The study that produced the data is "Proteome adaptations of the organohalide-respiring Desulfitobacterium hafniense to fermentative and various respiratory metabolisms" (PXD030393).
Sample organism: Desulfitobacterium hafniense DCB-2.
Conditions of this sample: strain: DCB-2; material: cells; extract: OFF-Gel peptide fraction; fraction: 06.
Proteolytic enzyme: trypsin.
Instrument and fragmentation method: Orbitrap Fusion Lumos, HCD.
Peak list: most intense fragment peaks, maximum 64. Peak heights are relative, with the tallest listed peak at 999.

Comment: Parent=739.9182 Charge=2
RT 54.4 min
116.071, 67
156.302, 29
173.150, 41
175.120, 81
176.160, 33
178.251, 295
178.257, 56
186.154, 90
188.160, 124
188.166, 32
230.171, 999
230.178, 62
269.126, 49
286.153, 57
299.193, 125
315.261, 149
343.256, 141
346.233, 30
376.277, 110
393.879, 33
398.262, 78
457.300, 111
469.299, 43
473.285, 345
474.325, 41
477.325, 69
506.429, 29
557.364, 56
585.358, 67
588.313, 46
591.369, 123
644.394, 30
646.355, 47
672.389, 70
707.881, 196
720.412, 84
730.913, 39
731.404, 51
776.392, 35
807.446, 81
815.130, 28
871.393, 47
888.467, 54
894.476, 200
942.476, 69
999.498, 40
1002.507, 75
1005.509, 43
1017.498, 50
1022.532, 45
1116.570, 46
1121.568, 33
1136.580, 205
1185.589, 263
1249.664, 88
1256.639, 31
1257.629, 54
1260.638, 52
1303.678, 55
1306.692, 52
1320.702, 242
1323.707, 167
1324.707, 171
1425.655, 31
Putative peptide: [+229.1629]-INQSSENTK[+229.1629]
Match probability: 99%
Chemical formula: C56[13C]8H109N15[15N]2O22
Calculated monoisotopic mass: 1477.8142 Da
Mass error: +5.2 ppm
Cleavages seen: 8 of 8
From protein: Methyl-accepting chemotaxis sensory transducer with Cache sensor (Dhaf_3311, B8G2H9)
Residues: 457-465
Observed mass: 1477.822 Da
Order taken from the database: none
What each peak is:
116.071, 67 <?>
156.302, 29 <?>
173.150, 41 <?>
175.120, 81 <?>
176.160, 33 <?>
178.251, 295 <?>
178.257, 56 <?>
186.154, 90 <?>
188.160, 124 <?>
188.166, 32 <?>
230.171, 999 <whole tag>
230.178, 62 <?>
269.126, 49 <?>
286.153, 57 <?>
299.193, 125 <?>
315.261, 149 <a1>
343.256, 141 <b1>
346.233, 30 <?>
376.277, 110 <y1>
393.879, 33 <?>
398.262, 78 <?>
457.300, 111 <b2>
469.299, 43 <?>
473.285, 345 <?>
474.325, 41 <?>
477.325, 69 <y2>
506.429, 29 <?>
557.364, 56 <a3>
585.358, 67 <b3>
588.313, 46 <?>
591.369, 123 <y3>
644.394, 30 <a4>
646.355, 47 <?>
672.389, 70 <b4>
707.881, 196 <?>
720.412, 84 <y4>
730.913, 39 <precursor-H2O++>
731.404, 51 <precursor-NH3++>
776.392, 35 <?>
807.446, 81 <y5>
815.130, 28 <?>
871.393, 47 <?>
888.467, 54 <b6>
894.476, 200 <y6>
942.476, 69 <?>
999.498, 40 <?>
1002.507, 75 <b7>
1005.509, 43 <y7-NH3>
1017.498, 50 <?>
1022.532, 45 <y7>
1116.570, 46 <?>
1121.568, 33 <?>
1136.580, 205 <y8>
1185.589, 263 <?>
1249.664, 88 <?>
1256.639, 31 <?>
1257.629, 54 <?>
1260.638, 52 <?>
1303.678, 55 <?>
1306.692, 52 <?>
1320.702, 242 <?>
1323.707, 167 <?>
1324.707, 171 <?>
1425.655, 31 <?>